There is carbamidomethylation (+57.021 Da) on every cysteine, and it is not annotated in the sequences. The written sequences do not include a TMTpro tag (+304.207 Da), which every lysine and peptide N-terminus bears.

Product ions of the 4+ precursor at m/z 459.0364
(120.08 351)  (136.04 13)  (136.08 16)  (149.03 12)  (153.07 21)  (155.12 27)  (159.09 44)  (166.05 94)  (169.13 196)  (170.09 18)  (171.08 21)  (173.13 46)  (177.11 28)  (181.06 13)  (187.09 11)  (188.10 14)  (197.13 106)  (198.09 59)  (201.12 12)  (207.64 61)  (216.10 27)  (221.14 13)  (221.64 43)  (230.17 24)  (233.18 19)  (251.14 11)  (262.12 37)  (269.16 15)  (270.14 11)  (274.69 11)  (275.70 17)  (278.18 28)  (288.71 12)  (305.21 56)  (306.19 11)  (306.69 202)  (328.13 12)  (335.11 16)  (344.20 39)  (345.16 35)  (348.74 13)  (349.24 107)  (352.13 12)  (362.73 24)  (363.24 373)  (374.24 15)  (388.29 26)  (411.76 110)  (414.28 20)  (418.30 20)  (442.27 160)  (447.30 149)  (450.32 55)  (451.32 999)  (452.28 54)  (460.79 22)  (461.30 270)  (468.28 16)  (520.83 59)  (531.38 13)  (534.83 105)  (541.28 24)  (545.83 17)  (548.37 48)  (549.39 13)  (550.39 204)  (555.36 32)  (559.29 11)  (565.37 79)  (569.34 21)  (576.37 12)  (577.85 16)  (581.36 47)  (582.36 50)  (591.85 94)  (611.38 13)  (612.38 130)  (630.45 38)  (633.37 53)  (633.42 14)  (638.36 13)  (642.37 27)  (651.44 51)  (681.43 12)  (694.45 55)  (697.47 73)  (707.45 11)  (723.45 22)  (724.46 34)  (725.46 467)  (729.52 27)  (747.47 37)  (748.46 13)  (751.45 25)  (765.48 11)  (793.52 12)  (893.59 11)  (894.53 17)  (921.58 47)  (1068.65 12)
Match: HLGLPVFNTVK, probability 99%
PTMs: only the fixed ones
Elemental formula: C74[13C]14H143N17[15N]4O20
Precursor error: -0.2 ppm
Matched intensity: 73%
Bonds covered: 10 of 10
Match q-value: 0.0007
Source protein: Succinate--CoA ligase [ADP/GDP-forming] subunit alpha, mitochondrial (Suclg1, Q9WUM5)
Residues: 95-105
Protein's organism: Mus musculus
Neutral mass: 1832.116 Da
Peak labels: 451.32: y1, 725.46: b4, 363.24: b4++, 120.08: imm(F), 461.30: b6++, 550.39: y2, 306.69: b3++, 169.13: internal PV-CO, 442.27: b1, 612.38: b3, 411.76: b5++, 197.13: internal PV, 534.83: b7++, 591.85: b8++, 697.47: a4, 198.09: internal NT-H2O, 305.21: intact tag, 633.37: b9-H2O++, 651.44: y3, 921.58: b6, 173.13: internal TV-CO, 221.64: b1++, 344.20: internal PVF, 747.47: y4-H2O, 262.12: internal FN, 555.36: b2, 278.18: b2++, 216.10: internal NT, 642.37: b9++, 414.28: a1, 894.53: y5-H2O, 545.83: y7-H2O++, 275.70: y2++, 374.24: y4-H2O++, 188.10: internal NT-CO, 633.42: y3-H2O, 611.38: y8++, 748.46: y4-NH3, 201.12: internal TV, 1068.65: b7, 765.48: y4, 306.19: y8++++, 893.59: a6, 707.45: b4-H2O, 559.29: internal PVFNT

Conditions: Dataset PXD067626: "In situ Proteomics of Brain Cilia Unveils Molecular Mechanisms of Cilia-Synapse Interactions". Origin (species): Mus musculus. The digesting enzyme was trypsin. Which fragmentation method? HCD.